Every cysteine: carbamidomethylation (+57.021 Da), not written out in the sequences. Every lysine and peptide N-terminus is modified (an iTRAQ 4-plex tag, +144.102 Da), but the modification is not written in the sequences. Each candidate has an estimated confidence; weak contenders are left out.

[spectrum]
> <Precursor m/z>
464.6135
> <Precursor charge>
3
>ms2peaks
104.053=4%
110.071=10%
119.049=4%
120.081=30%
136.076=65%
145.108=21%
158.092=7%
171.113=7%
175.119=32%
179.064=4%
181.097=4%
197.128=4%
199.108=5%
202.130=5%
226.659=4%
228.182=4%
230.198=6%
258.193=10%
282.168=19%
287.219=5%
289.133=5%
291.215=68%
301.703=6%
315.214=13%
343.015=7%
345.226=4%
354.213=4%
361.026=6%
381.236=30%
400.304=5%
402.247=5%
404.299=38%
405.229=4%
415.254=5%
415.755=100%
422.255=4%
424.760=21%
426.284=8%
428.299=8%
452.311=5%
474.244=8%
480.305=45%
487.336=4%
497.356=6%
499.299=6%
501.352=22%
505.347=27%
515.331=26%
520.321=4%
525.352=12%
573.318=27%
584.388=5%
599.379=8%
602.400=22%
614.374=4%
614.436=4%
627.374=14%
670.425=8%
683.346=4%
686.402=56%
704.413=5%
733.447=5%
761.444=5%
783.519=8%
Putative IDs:
* HVVFYPTLK [99%]
PTMs: only the fixed ones; Monoisotopic mass: 1390.8216 Da; Backbone bonds with an ion: 8 of 8; Order taken from the database: none
Fragment annotation: 110.071 (imm(H)); 120.081 (imm(F)); 136.076 (imm(Y)); 145.108 (whole tag); 171.113 (int PT-28); 181.097 (int PT-18); 199.108 (int PT); 282.168 (b1); 291.215 (y1); 301.703 (y4(2+)); 381.236 (b2); 404.299 (y2); 452.311 (a3); 480.305 (b3); 487.336 (y3-18); 505.347 (y3); 584.388 (y4-18); 599.379 (a4); 602.400 (y4); 627.374 (b4)

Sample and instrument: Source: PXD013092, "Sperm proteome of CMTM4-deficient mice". Species: Mus musculus. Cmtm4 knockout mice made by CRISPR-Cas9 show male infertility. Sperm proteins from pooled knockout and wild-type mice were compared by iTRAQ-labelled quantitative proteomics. Sample details: material: sperm; itraq mix: Cmtm4 knockout and wild type. Enzyme used for proteolysis: trypsin. For these measurements the instrument was Q Exactive.